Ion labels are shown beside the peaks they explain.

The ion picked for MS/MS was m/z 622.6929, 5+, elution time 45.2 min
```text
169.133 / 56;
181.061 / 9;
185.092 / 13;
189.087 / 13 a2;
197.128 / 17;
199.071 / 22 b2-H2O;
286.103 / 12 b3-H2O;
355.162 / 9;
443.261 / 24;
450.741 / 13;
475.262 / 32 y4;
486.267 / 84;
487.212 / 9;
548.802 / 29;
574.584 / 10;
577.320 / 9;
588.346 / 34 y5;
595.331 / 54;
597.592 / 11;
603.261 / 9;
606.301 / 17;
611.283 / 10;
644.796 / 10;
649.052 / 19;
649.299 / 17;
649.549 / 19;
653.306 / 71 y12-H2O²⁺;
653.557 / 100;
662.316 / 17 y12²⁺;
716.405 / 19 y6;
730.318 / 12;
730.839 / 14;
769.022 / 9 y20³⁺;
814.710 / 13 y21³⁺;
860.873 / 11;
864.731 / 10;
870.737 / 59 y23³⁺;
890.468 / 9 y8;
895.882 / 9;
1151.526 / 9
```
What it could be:
1. ESSPVPAHHRMDYAAHGDFNSSQLGRDK (confidence 0.90)
PTMs: none
Molecular formula: C131H197N43O44S
Mass error: +2.0 ppm
Intensity explained: 34%
Cleavages seen: 8 of 27
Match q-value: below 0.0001
Organism: Trichoplusia ni
Observed mass: 3108.428 Da

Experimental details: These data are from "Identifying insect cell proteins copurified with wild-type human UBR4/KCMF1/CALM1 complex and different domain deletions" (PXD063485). The sample is from Trichoplusia ni. Sample details: strain: High Five cells; material: purified recombinant human UBR4/KCMF1/CALM1 complex with copurified insect proteins; extract: HisTrap affinity and size-exclusion purification. The digestion used trypsin. Instrument used: Orbitrap Exploris 480. Fragmentation used: HCD.